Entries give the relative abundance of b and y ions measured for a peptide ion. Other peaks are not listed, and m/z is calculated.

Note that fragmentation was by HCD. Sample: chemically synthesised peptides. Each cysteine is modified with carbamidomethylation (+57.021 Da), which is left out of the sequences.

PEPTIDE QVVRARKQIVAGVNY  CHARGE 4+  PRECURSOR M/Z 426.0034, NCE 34
BEGIN PEAKS
• 182.081  446 = y1
• 228.134  43 = b2
• 242.156  6 = b4²⁺
• 296.124  30 = y2
• 419.772  13 = b7²⁺
• 436.274  18 = b12³⁺
• 469.297  10 = b13³⁺
• 483.801  31 = b8²⁺
• 540.343  97 = b9²⁺
• 589.878  95 = b10²⁺
• 625.396  60 = b11²⁺
• 653.907  1000 = b12²⁺
• 703.441  157 = b13²⁺
• 710.442  12 = b6
END PEAKS

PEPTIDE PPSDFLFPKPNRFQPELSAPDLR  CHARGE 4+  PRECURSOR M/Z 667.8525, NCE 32
BEGIN PEAKS
• 175.119  117 = y1
• 250.645  167 = y4²⁺
• 282.145  29 = b3
• 288.203  1000 = y2
• 397.172  119 = b4
• 403.230  47 = y3
• 499.269  73 = y9²⁺
• 500.283  363 = y4
• 544.240  62 = b5
• 547.290  26 = y14³⁺
• 571.320  187 = y5
• 590.310  35 = b15³⁺
• 657.324  163 = b6
• 658.352  456 = y6
• 771.436  268 = y7
• 771.905  31 = y13²⁺
• 804.393  113 = b7
• 820.431  614 = y14²⁺
• 836.436  193 = b14²⁺
• 900.479  53 = y8
• 933.005  52 = y16²⁺
• 949.483  213 = b16²⁺
• 997.531  71 = y9
• 1006.539  42 = y17²⁺
END PEAKS

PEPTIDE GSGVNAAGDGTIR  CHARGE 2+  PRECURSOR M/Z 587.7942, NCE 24
BEGIN PEAKS
• 145.061  19 = b2
• 175.119  55 = y1
• 202.082  59 = b3
• 288.203  25 = y2
• 301.151  320 = b4
• 380.701  4 = y8²⁺
• 389.251  19 = y3
• 415.194  81 = b5
• 437.723  91 = y9²⁺
• 446.272  143 = y4
• 486.231  158 = b6
• 487.257  59 = y10²⁺
• 515.767  60 = y11²⁺
• 557.268  119 = b7
• 559.283  24 = y12²⁺
• 561.299  79 = y5
• 614.289  13 = b8
• 618.321  842 = y6
• 689.358  903 = y7
• 729.316  21 = b9
• 760.395  468 = y8
• 786.338  3 = b10
• 874.438  1000 = y9
• 887.385  6 = b11
• 973.506  17 = y10
• 1000.469  6 = b12
• 1030.528  29 = y11
END PEAKS